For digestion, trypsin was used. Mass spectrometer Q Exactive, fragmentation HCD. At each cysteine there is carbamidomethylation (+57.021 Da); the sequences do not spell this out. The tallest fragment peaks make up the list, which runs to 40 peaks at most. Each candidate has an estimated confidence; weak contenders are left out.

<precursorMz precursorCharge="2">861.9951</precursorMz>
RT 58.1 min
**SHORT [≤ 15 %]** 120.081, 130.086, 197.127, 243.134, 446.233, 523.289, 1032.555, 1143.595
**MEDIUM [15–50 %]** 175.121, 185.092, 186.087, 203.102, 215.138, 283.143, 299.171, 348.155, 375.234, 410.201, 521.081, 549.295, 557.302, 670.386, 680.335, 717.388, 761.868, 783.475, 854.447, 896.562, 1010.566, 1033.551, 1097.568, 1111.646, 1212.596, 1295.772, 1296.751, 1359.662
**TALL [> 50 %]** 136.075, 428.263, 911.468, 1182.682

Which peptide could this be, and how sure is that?
EIGQLATNIILEPVGR, 99%

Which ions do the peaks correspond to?
m/z 175.12: y1+
m/z 215.14: a2+
m/z 243.13: b2+
m/z 299.17: internal-IGQ
m/z 410.20: b4-H2O+
m/z 428.26: y4+
m/z 523.29: b5-H2O+
m/z 557.30: y5+
m/z 670.39: y6+
m/z 783.48: y7+
m/z 896.56: y8+
m/z 1111.65: y10+
m/z 1182.68: y11+
m/z 1295.77: y12+

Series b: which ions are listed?
b2.

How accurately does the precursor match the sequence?
The deviation from the calculated m/z of 861.9911 is +4.7 ppm.

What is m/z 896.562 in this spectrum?
The signal at m/z 896.562 is annotated y8+: the last 8 residues (IILEPVGR), charge 1+.